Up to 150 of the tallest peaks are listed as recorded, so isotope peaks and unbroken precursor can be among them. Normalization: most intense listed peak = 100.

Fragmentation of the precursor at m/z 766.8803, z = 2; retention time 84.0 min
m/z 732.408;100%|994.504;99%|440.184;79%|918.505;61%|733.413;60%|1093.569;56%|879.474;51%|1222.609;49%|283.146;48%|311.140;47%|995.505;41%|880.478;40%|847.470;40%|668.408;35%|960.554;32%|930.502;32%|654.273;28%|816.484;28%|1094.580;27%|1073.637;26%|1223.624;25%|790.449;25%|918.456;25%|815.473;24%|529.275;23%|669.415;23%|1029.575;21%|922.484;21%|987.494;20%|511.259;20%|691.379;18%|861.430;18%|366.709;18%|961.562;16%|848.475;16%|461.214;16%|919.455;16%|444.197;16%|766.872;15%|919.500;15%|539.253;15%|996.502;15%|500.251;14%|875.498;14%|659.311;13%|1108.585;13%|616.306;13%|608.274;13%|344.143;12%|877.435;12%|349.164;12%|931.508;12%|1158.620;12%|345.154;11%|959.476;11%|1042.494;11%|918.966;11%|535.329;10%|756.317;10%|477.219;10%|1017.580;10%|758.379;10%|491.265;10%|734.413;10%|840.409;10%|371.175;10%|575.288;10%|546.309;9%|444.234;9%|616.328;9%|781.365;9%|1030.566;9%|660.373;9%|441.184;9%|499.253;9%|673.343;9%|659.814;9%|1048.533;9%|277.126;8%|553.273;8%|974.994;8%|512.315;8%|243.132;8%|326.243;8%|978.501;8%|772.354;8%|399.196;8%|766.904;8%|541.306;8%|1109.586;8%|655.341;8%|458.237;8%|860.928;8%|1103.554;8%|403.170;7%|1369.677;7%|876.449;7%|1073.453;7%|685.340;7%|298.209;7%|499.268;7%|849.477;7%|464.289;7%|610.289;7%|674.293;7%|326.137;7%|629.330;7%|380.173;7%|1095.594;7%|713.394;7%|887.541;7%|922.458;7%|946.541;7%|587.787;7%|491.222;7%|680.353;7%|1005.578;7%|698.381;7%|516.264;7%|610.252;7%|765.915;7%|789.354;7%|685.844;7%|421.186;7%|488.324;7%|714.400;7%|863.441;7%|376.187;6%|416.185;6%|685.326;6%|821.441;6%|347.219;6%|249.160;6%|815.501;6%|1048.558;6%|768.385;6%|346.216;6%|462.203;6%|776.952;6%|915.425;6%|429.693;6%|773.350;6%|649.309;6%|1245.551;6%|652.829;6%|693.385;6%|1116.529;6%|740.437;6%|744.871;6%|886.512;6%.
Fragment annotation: 283.146: a2, 311.140: b2, 326.137: EVD-H2O internal, 344.143: EVD internal, 366.709: y6 2+, 376.187: FEV internal, 440.184: b3, 441.184: b3 isotope, 488.324: y4, 511.259: a4, 539.253: b4, 654.273: b5, 668.408: y6-CH4SO, 669.415: y6-CH4SO isotope, 685.340: y11 2+, 685.844: y11 2+ isotope, 732.408: y6, 733.413: y6 isotope, 734.413: y6 2nd isotope, 766.872: prec 2+, 815.473: y7-CH4SO, 879.474: y7, 880.478: y7 isotope, 930.502: y8-CH4SO, 931.508: y8-CH4SO isotope, 994.504: y8, 995.505: y8 isotope, 996.502: y8 2nd isotope, 1029.575: y9-CH4SO, 1093.569: y9, 1094.580: y9 isotope, 1158.620: y10-CH4SO, 1222.609: y10, 1369.677: y11
Suggested sequence: YFEVDFPM[Oxidation]IVTR (high, 99%)
Mods: oxidation on M8; Elemental formula: C72H105N15O20S; Theoretical neutral mass: 1531.7381 Da; Taxon: Homo sapiens; Precursor neutral mass: 1531.746 Da

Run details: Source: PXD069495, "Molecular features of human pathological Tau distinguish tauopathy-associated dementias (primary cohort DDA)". The sample was taken from Homo sapiens. Conditions of this sample: material: cerebral cortex; clinical group: chronic traumatic encephalopathy; extract: sarkosyl-insoluble fraction. The protease used was trypsin. The instrument in this experiment was timsTOF Pro.